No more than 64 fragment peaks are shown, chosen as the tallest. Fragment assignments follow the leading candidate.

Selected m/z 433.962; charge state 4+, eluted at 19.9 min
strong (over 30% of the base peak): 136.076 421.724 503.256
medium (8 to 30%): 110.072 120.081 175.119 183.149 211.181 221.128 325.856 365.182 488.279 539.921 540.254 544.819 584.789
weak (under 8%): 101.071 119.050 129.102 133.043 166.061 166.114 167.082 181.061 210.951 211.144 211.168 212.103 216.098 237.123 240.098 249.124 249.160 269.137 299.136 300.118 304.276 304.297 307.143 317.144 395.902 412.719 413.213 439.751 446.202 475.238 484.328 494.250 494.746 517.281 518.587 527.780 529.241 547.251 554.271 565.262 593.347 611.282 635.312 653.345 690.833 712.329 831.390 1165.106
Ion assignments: 175.119 -> y1, 166.114 -> y2++, 365.182 -> y5++, 421.724 -> y6++, 503.256 -> y7++, 584.789 -> y8++, 635.312 -> y9++, 249.124 -> b2, 565.262 -> b5, 611.282 -> y4-NH3, 712.329 -> y5-NH3, 412.719 -> y6-H2O++, 413.213 -> y6-NH3++, 494.250 -> y7-H2O++, 494.746 -> y7-NH3++, 690.833 -> y10-NH3++, 446.202 -> b4-H2O, 547.251 -> b5-H2O, 221.128 -> a2, 216.098 -> SQ internal, 299.136 -> SQT-H2O internal, 317.144 -> SQT internal, 101.071 -> Q immonium, 110.072 -> H immonium, 120.081 -> F immonium, 133.043 -> C(cam) immonium, 136.076 -> Y immonium
Match: TFSQTYYLTC(cam)HRR, secure, 99%
Theoretical neutral mass: 1731.8151 Da
Bond coverage: 8 of 12
Source protein: Zinc finger protein 765 (ZNF765, Q7L2R6)
Protein positions: 279-291
Precursor neutral mass: 1731.819 Da

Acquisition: The sample under study is from Homo sapiens. enzyme=trypsin. Fragmentation was done with HCD.